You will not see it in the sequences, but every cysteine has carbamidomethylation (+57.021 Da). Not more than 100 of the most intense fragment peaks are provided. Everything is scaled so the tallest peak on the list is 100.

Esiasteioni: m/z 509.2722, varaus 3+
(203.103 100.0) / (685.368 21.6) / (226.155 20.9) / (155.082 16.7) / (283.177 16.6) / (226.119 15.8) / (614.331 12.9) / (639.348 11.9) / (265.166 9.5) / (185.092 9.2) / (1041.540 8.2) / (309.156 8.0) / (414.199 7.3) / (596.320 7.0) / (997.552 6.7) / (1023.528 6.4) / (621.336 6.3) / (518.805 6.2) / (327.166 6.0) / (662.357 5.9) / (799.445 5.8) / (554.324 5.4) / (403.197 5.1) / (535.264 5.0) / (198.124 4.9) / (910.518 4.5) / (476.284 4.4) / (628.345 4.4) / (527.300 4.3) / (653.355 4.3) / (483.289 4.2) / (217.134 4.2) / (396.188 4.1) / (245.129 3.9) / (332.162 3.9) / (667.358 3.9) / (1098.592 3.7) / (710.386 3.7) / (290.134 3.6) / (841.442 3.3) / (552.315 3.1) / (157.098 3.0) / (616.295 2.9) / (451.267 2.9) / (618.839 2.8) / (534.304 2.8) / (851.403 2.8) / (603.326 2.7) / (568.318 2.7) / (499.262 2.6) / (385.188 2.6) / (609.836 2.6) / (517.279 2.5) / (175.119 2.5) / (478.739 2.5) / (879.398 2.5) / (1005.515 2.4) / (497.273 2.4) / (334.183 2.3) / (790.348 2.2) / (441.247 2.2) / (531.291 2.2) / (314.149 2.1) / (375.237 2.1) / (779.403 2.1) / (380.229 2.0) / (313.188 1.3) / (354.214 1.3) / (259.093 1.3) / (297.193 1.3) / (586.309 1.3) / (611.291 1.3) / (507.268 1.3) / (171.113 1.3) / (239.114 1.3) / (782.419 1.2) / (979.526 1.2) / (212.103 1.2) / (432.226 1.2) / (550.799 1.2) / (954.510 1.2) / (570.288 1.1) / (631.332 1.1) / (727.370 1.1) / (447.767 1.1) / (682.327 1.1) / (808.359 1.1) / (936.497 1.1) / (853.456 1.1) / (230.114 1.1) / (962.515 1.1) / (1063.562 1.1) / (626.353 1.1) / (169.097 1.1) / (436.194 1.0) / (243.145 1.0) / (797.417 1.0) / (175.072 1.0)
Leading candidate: GPKPFSAPKPQTSPS 0.99
Calculated mass: 1524.7936 Da
Precursor error: +0.7 ppm
Intensity explained: 71%
Bond coverage: 11 of 14
From protein: Adenylyl cyclase-associated protein 1 (Cap1, P40124)
Location: 295-309
Species: Mus musculus
Precursor neutral mass: 1524.795 Da
Order not shown by the fragments: G1-P2, P10-Q11, P14-S15
Assignments: 155.08 is b2 | 169.10 is AP internal | 185.09 is y2-H2O | 198.12 is PQ-CO internal | 203.10 is y2 | 212.10 is QT-H2O internal | 217.13 is PF-CO internal | 226.12 is PQ internal | 226.16 is PK internal | 230.11 is QT internal | 245.13 is PF internal | 265.17 is b3-H2O | 283.18 is b3 | 290.13 is y3 | 297.19 is APK internal | 309.16 is PQT-H2O internal | 314.15 is PFS-H2O internal | 327.17 is PQT internal | 332.16 is PFS internal | 334.18 is b7-H2O²⁺ | 354.21 is KPQ internal | 380.23 is b4 | 403.20 is PFSA internal | 414.20 is PQTS internal | 451.27 is PKPQ internal | 527.30 is b5 | 552.32 is PKPQT internal | 568.32 is b11²⁺ | 596.32 is b6-H2O | 609.84 is b12-H2O²⁺ | 614.33 is b6 | 616.30 is y6 | 618.84 is b12²⁺ | 628.35 is PKPFSA internal | 639.35 is PKPQTS internal | 653.36 is b13-H2O²⁺ | 662.36 is b13²⁺ | 667.36 is b7-H2O | 685.37 is b7 | 727.37 is y7-NH3 | 782.42 is b8 | 841.44 is y8 | 910.52 is b9

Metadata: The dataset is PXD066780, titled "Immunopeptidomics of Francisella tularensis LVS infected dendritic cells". Undigested sample; no protease applied. Source instrument: Q Exactive.